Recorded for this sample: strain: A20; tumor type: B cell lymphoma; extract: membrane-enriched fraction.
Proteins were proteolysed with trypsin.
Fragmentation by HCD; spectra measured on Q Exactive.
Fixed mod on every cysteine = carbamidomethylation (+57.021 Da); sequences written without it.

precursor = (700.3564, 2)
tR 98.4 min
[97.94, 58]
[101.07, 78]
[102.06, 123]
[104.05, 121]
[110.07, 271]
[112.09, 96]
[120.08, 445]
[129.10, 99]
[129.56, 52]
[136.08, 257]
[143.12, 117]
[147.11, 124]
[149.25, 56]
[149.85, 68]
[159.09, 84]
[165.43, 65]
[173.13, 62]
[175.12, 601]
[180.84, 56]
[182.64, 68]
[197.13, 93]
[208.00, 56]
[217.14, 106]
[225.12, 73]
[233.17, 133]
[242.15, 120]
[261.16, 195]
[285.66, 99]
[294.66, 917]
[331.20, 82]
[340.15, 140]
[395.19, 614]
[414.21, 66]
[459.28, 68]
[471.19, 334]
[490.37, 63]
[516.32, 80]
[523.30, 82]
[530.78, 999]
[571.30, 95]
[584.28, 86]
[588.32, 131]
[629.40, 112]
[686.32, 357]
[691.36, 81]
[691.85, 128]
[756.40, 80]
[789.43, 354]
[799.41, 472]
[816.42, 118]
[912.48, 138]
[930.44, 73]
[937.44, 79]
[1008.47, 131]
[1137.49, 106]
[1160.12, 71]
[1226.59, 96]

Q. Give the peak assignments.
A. Imm-Q (101.07) | Imm-E (102.06) | Imm-M (104.05) | Imm-R-NH3 (112.09) | y1 (175.12) | a2 (197.13) | b2 (225.12) | b3 (340.15) | internal EQR (414.21) | y3 (459.28) | b4 (471.19) | y8^2+ (530.78) | y4-NH3 (571.30) | b5 (584.28) | y4 (588.32) | y5-NH3 (686.32) | prec-H2O^2+ (691.36) | prec-NH3^2+ (691.85) | y6-NH3 (799.41) | y6 (816.42) | y7-NH3 (912.48)

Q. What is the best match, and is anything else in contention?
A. [-17.0265]-QLDMILDEQRR
Assignment confidence: 99%